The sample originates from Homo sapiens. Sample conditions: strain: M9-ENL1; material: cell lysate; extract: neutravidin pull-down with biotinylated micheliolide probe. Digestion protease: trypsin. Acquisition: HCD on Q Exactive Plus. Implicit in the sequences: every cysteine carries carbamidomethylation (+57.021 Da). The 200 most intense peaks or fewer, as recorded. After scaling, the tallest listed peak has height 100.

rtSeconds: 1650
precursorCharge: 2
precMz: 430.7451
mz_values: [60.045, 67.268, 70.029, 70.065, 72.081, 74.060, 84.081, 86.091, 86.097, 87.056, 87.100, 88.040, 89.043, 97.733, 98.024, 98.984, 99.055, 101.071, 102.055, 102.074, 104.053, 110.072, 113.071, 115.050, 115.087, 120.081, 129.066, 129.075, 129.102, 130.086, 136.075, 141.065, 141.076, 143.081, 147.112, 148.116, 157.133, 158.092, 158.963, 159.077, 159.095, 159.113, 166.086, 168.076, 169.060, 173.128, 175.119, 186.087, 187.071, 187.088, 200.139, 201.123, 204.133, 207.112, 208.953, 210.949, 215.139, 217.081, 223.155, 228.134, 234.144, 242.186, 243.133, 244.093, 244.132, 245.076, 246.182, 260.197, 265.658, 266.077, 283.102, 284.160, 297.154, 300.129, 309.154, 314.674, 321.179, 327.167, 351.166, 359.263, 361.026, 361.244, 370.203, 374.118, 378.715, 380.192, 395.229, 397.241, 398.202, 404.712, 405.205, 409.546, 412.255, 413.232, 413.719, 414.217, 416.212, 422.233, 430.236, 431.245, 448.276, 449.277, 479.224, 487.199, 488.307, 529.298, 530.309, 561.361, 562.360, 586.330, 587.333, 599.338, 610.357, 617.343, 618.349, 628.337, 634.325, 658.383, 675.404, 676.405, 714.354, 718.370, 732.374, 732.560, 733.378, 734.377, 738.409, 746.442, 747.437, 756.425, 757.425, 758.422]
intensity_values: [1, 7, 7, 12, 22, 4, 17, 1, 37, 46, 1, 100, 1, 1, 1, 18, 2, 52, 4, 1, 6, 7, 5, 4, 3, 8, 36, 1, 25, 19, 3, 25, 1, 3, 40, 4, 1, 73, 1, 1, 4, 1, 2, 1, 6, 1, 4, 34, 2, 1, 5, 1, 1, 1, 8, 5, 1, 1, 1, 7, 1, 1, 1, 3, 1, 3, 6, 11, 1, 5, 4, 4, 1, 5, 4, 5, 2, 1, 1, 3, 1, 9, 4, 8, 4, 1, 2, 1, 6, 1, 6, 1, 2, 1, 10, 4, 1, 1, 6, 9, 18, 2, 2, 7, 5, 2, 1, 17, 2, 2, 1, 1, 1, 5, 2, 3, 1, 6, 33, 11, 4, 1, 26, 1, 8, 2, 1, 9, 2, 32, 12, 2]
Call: NANLSTIK
ID confidence: 0.99
Other possibilities: none close
Modified residues: none
Molecular formula: C36H65N11O13
Theoretical neutral mass: 859.4763 Da
Error: -0.8 ppm
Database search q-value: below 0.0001
Species: Homo sapiens
Residues the ladder does not order: none
Peaks accounted for:
60.045,immonium S
74.060,immonium T
84.081,immonium K-NH3
86.097,immonium L/I
87.056,a(1)
87.100,immonium L/I isotope
129.102,y(1)-H2O
130.086,y(1)-NH3
147.112,y(1)
148.116,y(1) isotope
158.092,a(2)
159.095,a(2) isotope
168.076,b(2)-H2O
169.060,b(2)-NH3
186.087,b(2)
187.088,b(2) isotope
242.186,y(2)-H2O
260.197,y(2)
283.102,b(3)-NH3
300.129,b(3)
361.244,y(3)
416.212,internal-NLST
422.233,prec-NH3 2+
448.276,y(4)
449.277,y(4) isotope
561.361,y(5)
562.360,y(5) isotope
675.404,y(6)
676.405,y(6) isotope
746.442,y(7)